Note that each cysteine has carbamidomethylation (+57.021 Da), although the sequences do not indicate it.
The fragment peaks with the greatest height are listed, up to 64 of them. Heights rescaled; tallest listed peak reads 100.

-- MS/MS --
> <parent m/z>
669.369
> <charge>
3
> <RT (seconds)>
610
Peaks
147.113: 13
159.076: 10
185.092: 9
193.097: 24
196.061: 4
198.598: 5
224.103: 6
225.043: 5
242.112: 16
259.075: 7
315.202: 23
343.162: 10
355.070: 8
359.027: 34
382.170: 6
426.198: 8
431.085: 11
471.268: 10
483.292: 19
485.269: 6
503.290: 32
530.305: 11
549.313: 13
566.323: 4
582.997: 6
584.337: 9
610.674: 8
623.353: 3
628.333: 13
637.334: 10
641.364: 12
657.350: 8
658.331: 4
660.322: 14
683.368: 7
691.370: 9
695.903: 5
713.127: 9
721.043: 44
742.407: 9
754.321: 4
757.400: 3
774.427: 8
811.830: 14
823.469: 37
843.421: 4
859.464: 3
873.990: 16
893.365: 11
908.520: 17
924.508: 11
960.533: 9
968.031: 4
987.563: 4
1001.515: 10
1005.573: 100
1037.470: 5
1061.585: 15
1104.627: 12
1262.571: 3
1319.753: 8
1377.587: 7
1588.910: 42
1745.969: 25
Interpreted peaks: {"147.113": "y1", "315.202": "y3", "483.292": "y5", "683.368": "y7", "908.520": "y9", "1005.573": "y10", "503.290": "y10++", "1104.627": "y11", "1319.753": "y13", "695.903": "y14++", "1588.910": "y16", "823.469": "y17++", "873.990": "y18++", "582.997": "y18+++", "924.508": "y19++", "968.031": "y20++", "159.076": "b2", "1001.515": "b11", "987.563": "y10-H2O", "242.112": "b3-H2O", "343.162": "b4-H2O", "485.269": "int PTASK", "584.337": "int PTASKV"}
Likeliest peptide: ASTTGPTASKVPPKAEPAPAK
How sure: 99%
Modifications: none | Elemental formula: C88H148N24O29 | Matched intensity: 50% | Bonds covered: 14 of 20 | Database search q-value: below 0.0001 | Protein's organism: Sordaria macrospora

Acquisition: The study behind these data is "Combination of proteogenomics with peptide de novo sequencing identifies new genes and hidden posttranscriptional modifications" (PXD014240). Material from Sordaria macrospora was analysed. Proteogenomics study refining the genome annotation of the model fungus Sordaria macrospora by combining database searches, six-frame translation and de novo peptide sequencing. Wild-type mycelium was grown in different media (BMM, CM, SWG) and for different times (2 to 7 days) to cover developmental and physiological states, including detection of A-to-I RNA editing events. Experimental condition: strain: R19027 (wild type); genotype: wild type; genome: PRJNA391581; material: mycelium; time: 7 days; medium: BMM liquid medium; method: trypsin digestion, pH 8. Peptides were generated by digestion with trypsin.